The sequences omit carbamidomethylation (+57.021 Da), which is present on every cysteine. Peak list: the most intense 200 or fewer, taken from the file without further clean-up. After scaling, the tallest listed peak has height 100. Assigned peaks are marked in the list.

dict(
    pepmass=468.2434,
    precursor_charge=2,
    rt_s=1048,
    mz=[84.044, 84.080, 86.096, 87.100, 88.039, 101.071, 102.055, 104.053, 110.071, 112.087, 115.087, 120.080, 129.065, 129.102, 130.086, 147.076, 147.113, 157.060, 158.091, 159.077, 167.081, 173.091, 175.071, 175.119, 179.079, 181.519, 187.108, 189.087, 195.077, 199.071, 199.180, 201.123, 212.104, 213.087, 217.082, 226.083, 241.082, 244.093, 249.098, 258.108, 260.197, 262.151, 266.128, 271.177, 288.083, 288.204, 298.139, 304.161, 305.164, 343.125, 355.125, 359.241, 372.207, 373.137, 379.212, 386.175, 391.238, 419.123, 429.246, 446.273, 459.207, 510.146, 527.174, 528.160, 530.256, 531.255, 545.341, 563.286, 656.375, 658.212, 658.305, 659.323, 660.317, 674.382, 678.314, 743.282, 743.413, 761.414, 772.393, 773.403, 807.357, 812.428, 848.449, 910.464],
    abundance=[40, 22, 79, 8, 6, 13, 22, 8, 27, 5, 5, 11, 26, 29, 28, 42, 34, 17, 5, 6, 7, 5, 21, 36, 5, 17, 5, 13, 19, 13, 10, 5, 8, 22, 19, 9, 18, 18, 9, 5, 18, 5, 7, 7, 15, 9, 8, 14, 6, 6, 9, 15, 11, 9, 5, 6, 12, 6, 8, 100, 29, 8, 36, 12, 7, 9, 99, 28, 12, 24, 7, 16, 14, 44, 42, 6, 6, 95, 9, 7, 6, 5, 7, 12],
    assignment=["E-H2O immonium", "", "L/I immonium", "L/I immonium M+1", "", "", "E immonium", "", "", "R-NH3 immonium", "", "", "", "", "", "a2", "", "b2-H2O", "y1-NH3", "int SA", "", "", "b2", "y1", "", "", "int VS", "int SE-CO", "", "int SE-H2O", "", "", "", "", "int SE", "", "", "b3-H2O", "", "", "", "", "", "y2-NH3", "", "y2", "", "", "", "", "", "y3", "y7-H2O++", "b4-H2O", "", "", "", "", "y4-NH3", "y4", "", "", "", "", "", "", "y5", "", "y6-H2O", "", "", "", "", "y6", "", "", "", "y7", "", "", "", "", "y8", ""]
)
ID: SSSEVSALR
How sure: confident
Monoisotopic mass: 934.4720 Da
Share of listed intensity explained: 51%
Protein: PGAP1 family protein (TGME49_205040, S8GDV6)
Protein positions: 399-407
Organism: Toxoplasma gondii
Precursor neutral mass: 934.472 Da
Order not fixed by the main ion series: none
Probable co-eluting peptide: QEDGDMLK/2 at m/z 468.21, with 147.113: y1, 258.108: b2, 260.197: y2, 391.238: y3, 563.286: y5, 678.314: y6, 807.357: y7

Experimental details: The sample derives from Toxoplasma gondii ME49. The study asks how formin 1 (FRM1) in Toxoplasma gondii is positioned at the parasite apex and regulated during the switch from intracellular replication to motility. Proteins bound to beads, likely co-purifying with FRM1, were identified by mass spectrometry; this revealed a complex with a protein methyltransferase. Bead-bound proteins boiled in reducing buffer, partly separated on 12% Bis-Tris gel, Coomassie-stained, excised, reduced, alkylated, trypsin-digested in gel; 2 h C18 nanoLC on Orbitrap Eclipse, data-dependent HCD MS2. Enzyme used for proteolysis: trypsin. Instrument | Orbitrap Eclipse.